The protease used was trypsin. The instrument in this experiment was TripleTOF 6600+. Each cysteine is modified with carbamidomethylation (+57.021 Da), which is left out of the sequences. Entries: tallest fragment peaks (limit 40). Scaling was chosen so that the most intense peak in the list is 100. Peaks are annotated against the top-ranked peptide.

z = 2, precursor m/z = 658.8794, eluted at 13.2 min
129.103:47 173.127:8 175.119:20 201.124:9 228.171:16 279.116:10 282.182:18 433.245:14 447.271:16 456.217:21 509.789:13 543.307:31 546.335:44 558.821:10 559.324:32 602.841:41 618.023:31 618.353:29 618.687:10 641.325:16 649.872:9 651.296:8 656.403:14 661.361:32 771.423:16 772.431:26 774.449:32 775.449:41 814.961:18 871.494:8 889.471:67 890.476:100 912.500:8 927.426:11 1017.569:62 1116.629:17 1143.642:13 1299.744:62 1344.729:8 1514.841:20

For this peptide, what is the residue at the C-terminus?
Residue: arginine (R).

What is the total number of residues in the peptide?
Residues: 12.

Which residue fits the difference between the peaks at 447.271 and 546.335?
The gap equals 99.064 and corresponds to valine (V), which has a residue mass of 99.068.

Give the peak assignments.
889.471 [y8]; 1017.569 [y9]; 546.335 [y5]; 661.361 [y6]; 774.449 [y7]; 543.307 [b5]; 175.119 [y1]; 282.182 [b3-H2O]; 1116.629 [y10]; 228.171 [VK internal]; 447.271 [y4]; 771.423 [b7]; 656.403 [b6]; 558.821 [y10 2+]; 201.124 [b2]; 649.872 [parent-H2O 2+]; 173.127 [a2]

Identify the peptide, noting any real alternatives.
* LSVKDLDVSGKR	99%

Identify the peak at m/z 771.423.
Peak m/z 771.423 -> b7: the first 7 residues (LSVKDLD), charge 1+.

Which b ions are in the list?
b2, b5, b6 and b7.

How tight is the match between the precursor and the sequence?
The deviation from the calculated m/z of 658.8803 is -1.3 ppm.